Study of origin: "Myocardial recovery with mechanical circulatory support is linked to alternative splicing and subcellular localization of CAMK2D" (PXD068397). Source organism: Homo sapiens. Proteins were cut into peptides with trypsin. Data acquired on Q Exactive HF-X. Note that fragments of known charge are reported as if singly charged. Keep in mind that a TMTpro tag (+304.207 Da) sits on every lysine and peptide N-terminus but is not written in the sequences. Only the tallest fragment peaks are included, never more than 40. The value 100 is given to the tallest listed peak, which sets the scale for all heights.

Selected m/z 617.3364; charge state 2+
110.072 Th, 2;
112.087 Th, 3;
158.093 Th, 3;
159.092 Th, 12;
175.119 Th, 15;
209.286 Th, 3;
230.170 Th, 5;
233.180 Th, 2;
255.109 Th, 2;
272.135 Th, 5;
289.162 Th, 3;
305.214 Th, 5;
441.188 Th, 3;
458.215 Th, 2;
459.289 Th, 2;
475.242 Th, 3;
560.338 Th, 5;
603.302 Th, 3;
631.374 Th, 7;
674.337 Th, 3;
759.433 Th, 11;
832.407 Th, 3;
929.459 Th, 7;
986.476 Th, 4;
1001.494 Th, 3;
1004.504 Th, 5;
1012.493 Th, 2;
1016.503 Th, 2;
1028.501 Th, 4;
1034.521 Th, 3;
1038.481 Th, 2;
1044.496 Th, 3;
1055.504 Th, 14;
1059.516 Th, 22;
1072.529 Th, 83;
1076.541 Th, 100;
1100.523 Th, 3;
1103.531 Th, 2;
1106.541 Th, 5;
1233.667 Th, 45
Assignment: PGTAQWNR
Confidence: very high
Elemental formula: C48[13C]7H85N15[15N]2O15 | Backbone bonds with an ion: 7 of 7 | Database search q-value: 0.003 | Protein match: Titin (TTN, Q8WZ42) | Residues: 18772-18779
Ion assignments: 112.087: immonium R-NH3 | 158.093: y1-NH3 | 159.092: immonium W | 175.119: y1 | 272.135: y2-NH3 | 289.162: y2 | 305.214: intact tag | 458.215: y3-NH3 | 459.289: b2 | 475.242: y3 | 560.338: b3 | 603.302: y4 | 631.374: b4 | 674.337: y5 | 759.433: b5 | 832.407: y7 | 1233.667: p